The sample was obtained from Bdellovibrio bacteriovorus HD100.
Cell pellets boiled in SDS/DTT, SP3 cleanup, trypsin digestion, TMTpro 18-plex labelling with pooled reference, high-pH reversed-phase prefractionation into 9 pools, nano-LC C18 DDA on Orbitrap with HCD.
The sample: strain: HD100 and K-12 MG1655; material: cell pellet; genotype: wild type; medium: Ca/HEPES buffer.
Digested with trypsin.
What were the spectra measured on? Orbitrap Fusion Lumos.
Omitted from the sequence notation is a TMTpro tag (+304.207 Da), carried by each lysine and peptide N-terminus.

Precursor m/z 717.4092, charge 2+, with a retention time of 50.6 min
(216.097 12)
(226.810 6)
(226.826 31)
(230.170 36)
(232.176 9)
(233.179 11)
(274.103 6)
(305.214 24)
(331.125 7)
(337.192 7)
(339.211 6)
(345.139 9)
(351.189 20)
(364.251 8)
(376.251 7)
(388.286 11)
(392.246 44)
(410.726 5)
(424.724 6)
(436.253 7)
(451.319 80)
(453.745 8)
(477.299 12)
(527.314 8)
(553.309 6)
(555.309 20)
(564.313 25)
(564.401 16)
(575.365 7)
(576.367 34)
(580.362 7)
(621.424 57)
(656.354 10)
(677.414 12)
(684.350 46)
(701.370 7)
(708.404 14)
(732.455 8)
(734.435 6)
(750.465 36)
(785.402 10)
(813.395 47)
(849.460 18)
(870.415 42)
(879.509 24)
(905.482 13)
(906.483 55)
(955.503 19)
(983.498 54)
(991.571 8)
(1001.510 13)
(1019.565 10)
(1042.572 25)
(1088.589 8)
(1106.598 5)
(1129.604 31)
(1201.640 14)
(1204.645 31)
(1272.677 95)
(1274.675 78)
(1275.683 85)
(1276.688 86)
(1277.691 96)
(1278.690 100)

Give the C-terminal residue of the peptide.
Lysine, symbol K.

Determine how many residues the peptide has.
Number of residues: 7.

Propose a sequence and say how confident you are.
#1 SYEEGLK | high

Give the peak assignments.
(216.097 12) [none]
(226.810 6) [none]
(226.826 31) [none]
(230.170 36) [none]
(232.176 9) [none]
(233.179 11) [none]
(274.103 6) [none]
(305.214 24) [whole tag]
(331.125 7) [none]
(337.192 7) [none]
(339.211 6) [none]
(345.139 9) [none]
(351.189 20) [none]
(364.251 8) [a1+]
(376.251 7) [none]
(388.286 11) [none]
(392.246 44) [b1+]
(410.726 5) [none]
(424.724 6) [none]
(436.253 7) [none]
(451.319 80) [y1+]
(453.745 8) [none]
(477.299 12) [none]
(527.314 8) [a2+]
(553.309 6) [none]
(555.309 20) [b2+]
(564.313 25) [none]
(564.401 16) [y2+]
(575.365 7) [none]
(576.367 34) [none]
(580.362 7) [none]
(621.424 57) [y3+]
(656.354 10) [a3+]
(677.414 12) [none]
(684.350 46) [b3+]
(701.370 7) [none]
(708.404 14) [precursor-H2O++]
(732.455 8) [y4-H2O+]
(734.435 6) [none]
(750.465 36) [y4+]
(785.402 10) [a4+]
(813.395 47) [b4+]
(849.460 18) [none]
(870.415 42) [b5+]
(879.509 24) [y5+]
(905.482 13) [none]
(906.483 55) [none]
(955.503 19) [a6+]
(983.498 54) [b6+]
(991.571 8) [none]
(1001.510 13) [none]
(1019.565 10) [none]
(1042.572 25) [y6+]
(1088.589 8) [none]
(1106.598 5) [none]
(1129.604 31) [none]
(1201.640 14) [none]
(1204.645 31) [none]
(1272.677 95) [none]
(1274.675 78) [none]
(1275.683 85) [none]
(1276.688 86) [none]
(1277.691 96) [none]
(1278.690 100) [none]

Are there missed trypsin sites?
Zero.

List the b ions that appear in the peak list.
b1, b2, b3, b4, b5 and b6.

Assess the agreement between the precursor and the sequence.
The theoretical value, m/z 717.4102, yields a relative error of -1.4 ppm.